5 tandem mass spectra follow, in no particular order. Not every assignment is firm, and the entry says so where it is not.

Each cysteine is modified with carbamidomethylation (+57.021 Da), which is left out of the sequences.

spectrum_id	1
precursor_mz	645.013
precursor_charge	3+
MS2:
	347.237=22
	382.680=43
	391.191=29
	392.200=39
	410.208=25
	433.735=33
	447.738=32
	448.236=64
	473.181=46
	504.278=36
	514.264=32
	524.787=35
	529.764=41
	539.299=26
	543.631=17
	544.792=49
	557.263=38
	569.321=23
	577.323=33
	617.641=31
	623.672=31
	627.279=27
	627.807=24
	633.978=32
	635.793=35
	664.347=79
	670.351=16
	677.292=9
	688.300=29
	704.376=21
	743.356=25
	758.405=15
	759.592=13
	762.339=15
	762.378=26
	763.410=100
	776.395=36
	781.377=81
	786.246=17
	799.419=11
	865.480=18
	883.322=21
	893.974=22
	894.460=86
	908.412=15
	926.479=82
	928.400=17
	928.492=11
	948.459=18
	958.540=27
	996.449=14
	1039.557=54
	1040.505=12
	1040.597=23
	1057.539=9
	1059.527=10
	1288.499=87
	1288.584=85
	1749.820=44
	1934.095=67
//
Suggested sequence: IK(lac)HSENILYVSSETIK (confidence 40%); or none of these (confidence 60%)
Assignments:
* 577.323 = y5
* 664.347 = y6
* 763.410 = y7
* 926.479 = y8
* 1039.557 = y9
* 781.377 = b6
* 391.191 = b6^2
* 894.460 = b7
* 447.738 = b7^2
* 504.278 = b8^2
* 893.974 = b15^2
* 382.680 = b6-17^2
* 670.351 = b11-17^2

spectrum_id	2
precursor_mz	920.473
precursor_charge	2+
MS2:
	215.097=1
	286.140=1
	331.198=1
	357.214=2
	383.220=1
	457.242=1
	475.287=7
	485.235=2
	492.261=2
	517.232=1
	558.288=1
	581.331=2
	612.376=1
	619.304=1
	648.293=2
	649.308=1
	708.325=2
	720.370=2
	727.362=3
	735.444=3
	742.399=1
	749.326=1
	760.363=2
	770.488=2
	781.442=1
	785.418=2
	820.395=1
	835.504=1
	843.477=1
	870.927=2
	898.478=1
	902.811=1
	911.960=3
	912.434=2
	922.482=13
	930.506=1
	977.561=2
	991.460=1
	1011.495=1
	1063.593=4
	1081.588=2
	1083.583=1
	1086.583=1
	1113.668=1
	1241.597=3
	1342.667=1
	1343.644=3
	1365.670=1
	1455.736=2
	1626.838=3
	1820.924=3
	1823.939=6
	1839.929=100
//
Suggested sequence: VDGLLTCCSVFINK(hib)K (confidence 30%); or VDGLLTCCSVFINKK(hib) (confidence 10%); or none of these (confidence 60%)
Localization is not certain.
Assignments, taking the likeliest candidate:
* 475.287 = y3
* 735.444 = y5
* 1081.588 = y8
* 1241.597 = y9
* 1342.667 = y10
* 1455.736 = y11
* 870.927 = y14^2
* 1365.670 = b12
* 581.331 = b6-18
* 911.960 = precursor-17^2
* 1839.929 = precursor

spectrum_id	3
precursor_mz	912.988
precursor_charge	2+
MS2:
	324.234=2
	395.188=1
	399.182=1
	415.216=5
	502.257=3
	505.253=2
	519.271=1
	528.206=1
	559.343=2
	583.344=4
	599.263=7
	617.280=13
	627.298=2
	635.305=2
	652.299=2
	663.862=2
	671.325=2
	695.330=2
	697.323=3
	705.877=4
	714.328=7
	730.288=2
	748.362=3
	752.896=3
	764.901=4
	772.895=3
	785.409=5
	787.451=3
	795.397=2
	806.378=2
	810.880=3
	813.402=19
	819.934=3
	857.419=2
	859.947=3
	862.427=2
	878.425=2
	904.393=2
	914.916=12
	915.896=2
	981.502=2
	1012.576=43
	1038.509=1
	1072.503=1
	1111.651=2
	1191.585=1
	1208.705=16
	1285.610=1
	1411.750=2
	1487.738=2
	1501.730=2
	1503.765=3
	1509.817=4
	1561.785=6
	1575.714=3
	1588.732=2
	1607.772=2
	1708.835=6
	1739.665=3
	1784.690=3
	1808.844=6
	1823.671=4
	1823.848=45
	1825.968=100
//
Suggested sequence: SVEVSDPVPAGDLVK(hib)AR (confidence 85%); or none of these (confidence 15%)
Assignments:
* 1012.576 = y9
* 1111.651 = y10
* 1208.705 = y11
* 705.877 = y13^2
* 1509.817 = y14
* 819.934 = y15^2
* 415.216 = b4
* 502.257 = b5
* 617.280 = b6
* 714.328 = b7
* 813.402 = b8
* 981.502 = b10
* 1038.509 = b11
* 599.263 = b6-18
* 795.397 = b8-18
* 1561.785 = b15-18

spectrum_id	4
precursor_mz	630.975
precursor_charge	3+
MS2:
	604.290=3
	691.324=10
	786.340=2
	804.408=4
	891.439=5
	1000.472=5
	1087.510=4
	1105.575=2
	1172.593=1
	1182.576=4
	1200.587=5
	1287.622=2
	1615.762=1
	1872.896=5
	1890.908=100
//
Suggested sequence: KHEDFEK(hib)SLSAQEEK (confidence 40%); or none of these (confidence 60%)
Assignments:
* 604.290 = y5
* 691.324 = y6
* 804.408 = y7
* 891.439 = y8
* 1105.575 = y9
* 786.340 = b6
* 1000.472 = b7
* 1087.510 = b8
* 1200.587 = b9
* 1287.622 = b10
* 1615.762 = b13
* 1182.576 = b9-18
* 1172.593 = a9
* 1890.908 = precursor

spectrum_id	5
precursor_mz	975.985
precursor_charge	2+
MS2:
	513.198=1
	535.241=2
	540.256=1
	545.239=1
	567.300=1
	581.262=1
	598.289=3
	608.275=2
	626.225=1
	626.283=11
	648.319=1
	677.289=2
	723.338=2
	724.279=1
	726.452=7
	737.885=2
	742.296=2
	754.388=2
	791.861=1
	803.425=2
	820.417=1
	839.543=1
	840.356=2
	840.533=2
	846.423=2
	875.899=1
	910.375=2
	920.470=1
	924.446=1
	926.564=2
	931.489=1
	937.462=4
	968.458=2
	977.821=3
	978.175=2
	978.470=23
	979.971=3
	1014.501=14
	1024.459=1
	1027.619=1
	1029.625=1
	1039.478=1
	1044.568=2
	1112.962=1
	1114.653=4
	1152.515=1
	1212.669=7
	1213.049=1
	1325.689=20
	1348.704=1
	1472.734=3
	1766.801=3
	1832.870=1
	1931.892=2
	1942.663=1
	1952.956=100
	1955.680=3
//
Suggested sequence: LSDYFPK(hib)PYPNPEAAR (confidence 40%); or none of these (confidence 60%)
Assignments:
* 754.388 = y7
* 1014.501 = y9
* 1325.689 = y11
* 1472.734 = y12
* 626.283 = b5
* 723.338 = b6
* 937.462 = b7
* 608.275 = b5-18
* 598.289 = a5
* 513.198 = internal SDYF

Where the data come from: The sample was prepared from Mus musculus. Digestion was done with trypsin. Instrument for these spectra: timsTOF Pro. Note that fragments of known charge are reported as if singly charged.